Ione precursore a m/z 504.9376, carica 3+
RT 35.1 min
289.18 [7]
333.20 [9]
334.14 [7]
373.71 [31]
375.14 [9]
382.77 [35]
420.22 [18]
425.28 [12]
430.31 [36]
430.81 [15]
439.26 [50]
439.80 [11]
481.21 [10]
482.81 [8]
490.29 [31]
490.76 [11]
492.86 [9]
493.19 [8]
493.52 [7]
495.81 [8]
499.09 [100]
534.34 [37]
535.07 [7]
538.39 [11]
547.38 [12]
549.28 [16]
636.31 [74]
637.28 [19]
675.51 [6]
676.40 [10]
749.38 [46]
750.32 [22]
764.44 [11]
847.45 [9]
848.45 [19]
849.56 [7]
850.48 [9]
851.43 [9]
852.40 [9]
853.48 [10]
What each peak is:
289.18  y2
375.14  y6++
382.77  b4++
420.22  y3
430.31  b5-H2O++
439.26  b5++
481.21  y8-H2O++
482.81  b6++
490.29  y8++
499.09  parent-H2O+++
534.34  b2
538.39  b7-H2O++
547.38  b7++
549.28  y4
636.31  y5
637.28  y5 M+1
749.38  y6
750.32  y6 M+1
764.44  b4
Peptide: TK[TMTpro]TEISEMNR, very strong, 99%
Modified residues: a TMTpro tag on K2
Formula: C56[13C]7H110N16[15N]2O22S
Monoisotopic mass: 1511.7938 Da
Mass error: -1.9 ppm
Share of listed intensity explained: 71%
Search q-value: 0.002
Protein match: Keratin, type II cytoskeletal 8 (KRT8, P05787)
Location: 303-312
Species: Homo sapiens
Precursor neutral mass: 1511.791 Da
Stretches of unproven order: T1-K2, T3-E4, N9-R10

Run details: This sample is of Homo sapiens origin. Digestion enzyme: trypsin. Note that the data were acquired on Orbitrap Fusion Lumos with CID fragmentation. Fragment masses are of low resolution, good to about 0.5 m/z.